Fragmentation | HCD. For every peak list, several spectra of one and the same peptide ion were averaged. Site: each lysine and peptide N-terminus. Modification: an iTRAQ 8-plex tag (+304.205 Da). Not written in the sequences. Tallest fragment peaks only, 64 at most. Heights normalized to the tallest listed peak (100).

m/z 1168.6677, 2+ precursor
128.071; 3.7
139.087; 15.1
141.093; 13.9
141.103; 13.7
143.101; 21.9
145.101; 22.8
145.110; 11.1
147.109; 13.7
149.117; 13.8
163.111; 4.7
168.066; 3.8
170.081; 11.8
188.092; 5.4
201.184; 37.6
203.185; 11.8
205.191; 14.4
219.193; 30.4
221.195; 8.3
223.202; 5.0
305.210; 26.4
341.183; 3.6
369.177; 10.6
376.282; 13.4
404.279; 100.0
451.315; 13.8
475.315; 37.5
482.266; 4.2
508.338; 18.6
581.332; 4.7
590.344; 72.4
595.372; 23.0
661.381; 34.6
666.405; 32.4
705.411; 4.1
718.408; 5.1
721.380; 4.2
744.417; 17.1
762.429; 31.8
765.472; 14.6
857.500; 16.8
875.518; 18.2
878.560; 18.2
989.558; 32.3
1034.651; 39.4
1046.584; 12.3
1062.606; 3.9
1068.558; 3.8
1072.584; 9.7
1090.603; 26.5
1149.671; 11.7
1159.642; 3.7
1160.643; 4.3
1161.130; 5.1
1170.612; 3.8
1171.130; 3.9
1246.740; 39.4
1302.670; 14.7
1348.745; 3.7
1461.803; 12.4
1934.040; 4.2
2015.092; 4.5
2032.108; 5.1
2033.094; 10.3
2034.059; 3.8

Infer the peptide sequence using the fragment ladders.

The precursor ion at m/z 1168.6677 carries charge 2+, so its neutral mass is 2335.321 Da.

The y ladder begins at 19.018 (water plus a proton) and is read from the C-terminus:
y1 451.315: +432.297 = K(+304.21)
y2 508.338: +57.023 = G
y3 595.372: +87.034 = S
y4 666.405: +71.033 = A
y5 765.472: +99.067 = V
y6 878.560: +113.088 = L/I
y(n) 1034.651: +156.091 = a gap, perhaps R, or G + V
y(n) 1149.671: +115.020 = a gap consistent with D
y(n) 1246.740: +97.069 = P
From the last y ion to the whole peptide (MH+): 1089.59 = a stretch that the mass alone does not identify

b ladder, starting at 1.007 for a proton, read from the N-terminus:
b1 404.279: +403.272 = V with the terminal +304.21
b2 475.315: +71.036 = A
b3 590.344: +115.029 = D
b4 661.381: +71.037 = A
b5 762.429: +101.048 = T
b6 875.518: +113.089 = L/I
b7 989.558: +114.040 = N
b8 1090.603: +101.045 = T
b10 1302.670: +212.067 = a gap, perhaps D + P

These steps get as far as VADATLNTP(115.020 Da)(156.091 Da)LVASGK, leaving the gaps open. Leu and Ile weigh the same, so both are written L.

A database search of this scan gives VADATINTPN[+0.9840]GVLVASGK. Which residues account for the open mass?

115.020 = N[+0.9840] (calculated 115.027)
156.091 = GV (calculated 156.090)
The peptide's calculated mass is 2335.321 Da.

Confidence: 99%
Fragment annotation: 451.315 y1 | 508.338 y2 | 595.372 y3 | 666.405 y4 | 765.472 y5 | 878.560 y6 | 1034.651 y8 | 1149.671 y9 | 1246.740 y10 | 1461.803 y12 | 404.279 b1 | 475.315 b2 | 590.344 b3 | 661.381 b4 | 762.429 b5 | 875.518 b6 | 989.558 b7 | 1090.603 b8 | 1302.670 b10 | 744.417 b5-H2O | 857.500 b6-H2O | 1072.584 b8-H2O | 1170.612 b9-NH3 | 376.282 a1 | 1062.606 a8 | 1159.642 precursor-H2O²⁺ | 369.177 internal PN[+0.9840]GV | 482.266 internal PN[+0.9840]GVL | 581.332 internal PN[+0.9840]GVLV | 305.210 tag ion